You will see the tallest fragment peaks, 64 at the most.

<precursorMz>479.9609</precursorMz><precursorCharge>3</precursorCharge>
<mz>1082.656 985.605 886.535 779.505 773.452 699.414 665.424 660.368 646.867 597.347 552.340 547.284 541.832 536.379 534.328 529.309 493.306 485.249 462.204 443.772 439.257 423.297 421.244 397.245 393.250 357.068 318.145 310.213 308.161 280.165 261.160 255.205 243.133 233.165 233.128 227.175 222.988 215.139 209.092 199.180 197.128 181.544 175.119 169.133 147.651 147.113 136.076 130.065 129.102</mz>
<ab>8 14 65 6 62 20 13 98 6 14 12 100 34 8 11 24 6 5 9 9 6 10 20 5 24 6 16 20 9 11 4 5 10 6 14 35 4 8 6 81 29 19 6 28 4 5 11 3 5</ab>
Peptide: LLEPVLLLGK[+58.0055]ER, 70%
Peaks accounted for:
| m/z | ion |
|---|---|
| 175.119 | y1 +R |
| 547.284 | y4 +GK[+58.0055]E |
| 660.368 | y5 +L |
| 773.452 | y6 +L |
| 886.535 | y7 +L |
| 443.772 | y7(2+) |
| 985.605 | y8 +V |
| 493.306 | y8(2+) |
| 1082.656 | y9 +P |
| 541.832 | y9(2+) |
| 227.175 | b2 +LL |
| 552.340 | b5 +EPV |
| 665.424 | b6 +L |
| 597.347 | y10-H2O(2+) |
| 534.328 | b5-H2O |
| 199.180 | a2 |
| 169.133 | int(PV-CO) |
| 197.128 | int(PV) |
| 215.139 | int(LE-CO) |
| 243.133 | int(LE) |
| 310.213 | int(PVL) |
| 423.297 | int(PVLL) |
| 439.257 | int(LEPV) |
| 536.379 | int(PVLLL) |

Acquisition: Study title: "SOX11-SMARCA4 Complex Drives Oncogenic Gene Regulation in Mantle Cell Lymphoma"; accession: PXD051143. This one is from Homo sapiens. Proteins were cut into peptides with trypsin. The peptide ions were fragmented by HCD; the mass spectrometer was Orbitrap Fusion Lumos.